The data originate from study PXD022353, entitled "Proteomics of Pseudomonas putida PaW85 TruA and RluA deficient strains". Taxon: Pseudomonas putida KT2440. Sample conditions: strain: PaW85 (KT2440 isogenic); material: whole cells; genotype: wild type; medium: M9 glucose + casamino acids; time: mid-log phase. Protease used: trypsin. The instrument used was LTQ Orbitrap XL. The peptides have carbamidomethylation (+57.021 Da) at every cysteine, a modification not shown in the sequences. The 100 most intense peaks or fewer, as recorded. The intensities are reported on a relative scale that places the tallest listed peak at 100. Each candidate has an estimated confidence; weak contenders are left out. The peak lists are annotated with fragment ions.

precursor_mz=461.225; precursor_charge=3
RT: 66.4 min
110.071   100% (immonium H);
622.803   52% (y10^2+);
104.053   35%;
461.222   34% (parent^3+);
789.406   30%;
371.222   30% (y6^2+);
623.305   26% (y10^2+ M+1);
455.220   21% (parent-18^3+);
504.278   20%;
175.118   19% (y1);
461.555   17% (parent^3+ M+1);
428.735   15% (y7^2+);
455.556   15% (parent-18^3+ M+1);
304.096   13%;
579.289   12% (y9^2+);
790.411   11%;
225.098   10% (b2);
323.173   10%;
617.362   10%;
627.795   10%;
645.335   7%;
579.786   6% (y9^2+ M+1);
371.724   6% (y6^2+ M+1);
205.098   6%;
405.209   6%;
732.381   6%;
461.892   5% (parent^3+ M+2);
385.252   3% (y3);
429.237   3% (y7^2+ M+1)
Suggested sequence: HSWDDAERPIR
Match confidence: 99%
Molecular formula: C59H88N20O19
Monoisotopic mass: 1380.6535 Da
Intensity explained: 70%
Backbone bonds with an ion: 6 of 10
Source protein: OLD protein-like TOPRIM domain-containing protein (PP_3680, Q88GP0)
Location: 527-537
Protein's organism: Pseudomonas putida
Residues whose order the peaks leave open: W3-D4, A6-R8, P9-I10
Likely co-fragmented peptide: MGDIVTER/2 at m/z 460.73, with b3 at 304.096, y3 at 405.209, y4 at 504.278, y5 at 617.362, y7 at 789.406